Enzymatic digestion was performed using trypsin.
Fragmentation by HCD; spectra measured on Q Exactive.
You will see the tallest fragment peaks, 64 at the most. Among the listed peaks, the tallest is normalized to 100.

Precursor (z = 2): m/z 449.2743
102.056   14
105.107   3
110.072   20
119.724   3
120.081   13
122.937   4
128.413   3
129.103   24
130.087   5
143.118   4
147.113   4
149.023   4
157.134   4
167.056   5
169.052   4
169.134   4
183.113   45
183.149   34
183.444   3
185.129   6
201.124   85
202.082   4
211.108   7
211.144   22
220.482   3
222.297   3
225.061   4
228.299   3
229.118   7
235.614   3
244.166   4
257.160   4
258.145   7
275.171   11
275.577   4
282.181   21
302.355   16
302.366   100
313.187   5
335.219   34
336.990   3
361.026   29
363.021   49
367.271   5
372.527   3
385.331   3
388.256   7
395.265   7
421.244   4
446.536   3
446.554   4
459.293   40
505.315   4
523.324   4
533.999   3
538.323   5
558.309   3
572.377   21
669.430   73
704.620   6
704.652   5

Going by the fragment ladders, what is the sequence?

For the precursor at m/z 449.2743 in charge state 2+, the neutral mass is 896.534 Da.

From a start of water plus a proton (19.018), the y ions read from the C-terminal end:
y1 147.113: +128.095 = K
y2 275.171: +128.058 = Q
y3 388.256: +113.085 = L/I
y4 459.293: +71.037 = A
y5 572.377: +113.084 = L/I
y6 669.430: +97.053 = P
Beyond the last y ion, up to the whole peptide (MH+): 228.11 = possibly D + L/I, or E + V, or M + P

Result: [gap 228.11]PLALQK, incomplete where a mass is shown. Read L as L or I.

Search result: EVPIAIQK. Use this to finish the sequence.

The gap of 228.11 is EV, calculated 228.111.
Total: 896.533 Da calculated, 896.534 Da from the precursor.

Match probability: 99%
Assignments: [(147.113, "y1"), (275.171, "y2"), (388.256, "y3"), (459.293, "y4"), (572.377, "y5"), (669.430, "y6"), (335.219, "y6^2"), (229.118, "b2"), (129.103, "y1-18"), (130.087, "y1-17"), (257.160, "y2-18"), (258.145, "y2-17"), (211.108, "b2-18"), (421.244, "b4-18"), (102.056, "a1"), (201.124, "a2"), (282.181, "int(PIA)"), (313.187, "int(AIQ)"), (395.265, "int(PIAI)"), (523.324, "int(PIAIQ)")]